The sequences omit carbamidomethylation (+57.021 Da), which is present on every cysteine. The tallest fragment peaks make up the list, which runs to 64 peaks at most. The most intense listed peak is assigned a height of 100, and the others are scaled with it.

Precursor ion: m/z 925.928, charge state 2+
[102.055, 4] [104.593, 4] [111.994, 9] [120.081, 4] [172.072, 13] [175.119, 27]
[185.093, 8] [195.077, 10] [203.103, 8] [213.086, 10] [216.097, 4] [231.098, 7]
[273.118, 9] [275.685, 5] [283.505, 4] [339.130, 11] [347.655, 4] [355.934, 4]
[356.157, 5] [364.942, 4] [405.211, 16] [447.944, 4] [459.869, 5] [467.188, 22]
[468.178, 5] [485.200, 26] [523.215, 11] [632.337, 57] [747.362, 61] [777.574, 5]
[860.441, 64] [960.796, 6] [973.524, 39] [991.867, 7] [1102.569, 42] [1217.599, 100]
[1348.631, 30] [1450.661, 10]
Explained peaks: y1 (175.119), y3 (405.211), y5 (632.337), y6 (747.362), y7 (860.441), y8 (973.524), y9 (1102.569), y10 (1217.599), y11 (1348.631), b2 (231.098), b2-H2O (213.086), b5-H2O (485.200), a1 (102.055), a2 (203.103), internal GN (172.072), internal NT (216.097), internal TGN (273.118)
Ranking:
* ETGNTMDELIDNLTER, near certain, 99%
Modifications: none; Chemical formula: C74H123N21O32S; Matched intensity: 78%; Bond coverage: 10 of 15; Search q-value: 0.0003; Source protein: (R)-2-hydroxyglutaryl-CoA dehydratase subunit beta (TPE_0431, S5ZK33); Position in protein: 315-330

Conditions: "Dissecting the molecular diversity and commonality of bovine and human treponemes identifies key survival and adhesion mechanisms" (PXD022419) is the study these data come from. The sample: organism: Treponema pedis; material: cell pellet. enzyme=trypsin. These spectra were measured on Q Exactive.